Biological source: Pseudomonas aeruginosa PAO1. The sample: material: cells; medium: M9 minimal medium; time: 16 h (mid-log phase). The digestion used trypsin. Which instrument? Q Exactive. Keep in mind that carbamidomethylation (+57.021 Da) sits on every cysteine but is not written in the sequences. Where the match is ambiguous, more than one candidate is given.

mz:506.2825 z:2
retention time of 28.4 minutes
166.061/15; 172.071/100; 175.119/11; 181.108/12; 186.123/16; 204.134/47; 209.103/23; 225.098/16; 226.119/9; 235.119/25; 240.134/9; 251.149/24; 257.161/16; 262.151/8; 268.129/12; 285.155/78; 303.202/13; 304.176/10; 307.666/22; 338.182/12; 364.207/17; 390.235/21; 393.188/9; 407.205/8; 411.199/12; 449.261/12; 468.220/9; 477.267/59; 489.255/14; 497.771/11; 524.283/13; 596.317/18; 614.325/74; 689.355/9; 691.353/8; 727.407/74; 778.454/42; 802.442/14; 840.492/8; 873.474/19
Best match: NGIIHSSVGK 99%
Molecular formula: C43H74N14O14 | Calculated mass: 1010.5509 Da | Bond coverage: 8 of 9 | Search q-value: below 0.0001 | Observed mass: 1010.550 Da
Fragment matches:
- 172.071: b2
- 186.123: y2-H2O
- 204.134: y2
- 225.098: internal HS
- 251.149: internal IH
- 257.161: a3
- 268.129: b3-NH3
- 285.155: b3
- 303.202: y3
- 307.666: y6²⁺
- 338.182: internal IHS
- 364.207: y7²⁺
- 390.235: y4
- 411.199: internal HSSV
- 449.261: y9²⁺
- 477.267: y5
- 497.771: parent-NH3²⁺
- 596.317: y6-H2O
- 614.325: y6
- 691.353: b7-H2O
- 727.407: y7
- 840.492: y8